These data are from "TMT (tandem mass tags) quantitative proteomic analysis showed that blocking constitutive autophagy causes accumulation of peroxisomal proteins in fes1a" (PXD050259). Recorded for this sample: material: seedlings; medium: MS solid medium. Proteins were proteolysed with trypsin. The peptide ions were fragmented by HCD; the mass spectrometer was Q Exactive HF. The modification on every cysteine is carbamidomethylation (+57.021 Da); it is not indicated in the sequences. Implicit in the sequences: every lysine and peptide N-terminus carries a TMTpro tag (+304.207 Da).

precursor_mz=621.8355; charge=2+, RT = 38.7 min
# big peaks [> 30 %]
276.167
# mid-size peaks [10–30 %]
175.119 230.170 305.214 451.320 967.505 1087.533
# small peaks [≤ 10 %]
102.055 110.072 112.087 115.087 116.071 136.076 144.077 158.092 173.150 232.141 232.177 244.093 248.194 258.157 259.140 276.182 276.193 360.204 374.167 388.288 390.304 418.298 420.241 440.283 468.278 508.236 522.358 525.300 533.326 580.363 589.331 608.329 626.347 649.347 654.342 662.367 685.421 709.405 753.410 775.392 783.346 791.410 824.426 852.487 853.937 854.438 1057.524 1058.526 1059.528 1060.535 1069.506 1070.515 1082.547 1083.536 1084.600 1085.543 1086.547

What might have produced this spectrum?
YGEVVDTR - 0.99

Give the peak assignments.
imm(E) (102.055), imm(R-NH3) (112.087), imm(Y) (136.076), y1-NH3 (158.092), y1 (175.119), y2-H2O (258.157), y2-NH3 (259.140), y2 (276.167), cleaved tag (305.214), y3-NH3 (374.167), a1 (440.283), b1 (468.278), b2 (525.300), y5 (589.331), a3 (626.347), b3 (654.342), b4 (753.410), y7 (775.392), b5 (852.487), b6 (967.505)

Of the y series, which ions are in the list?
y1, y2, y5 and y7.

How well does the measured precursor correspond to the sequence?
Referenced to the computed m/z of 621.8361, the error is -1.0 ppm.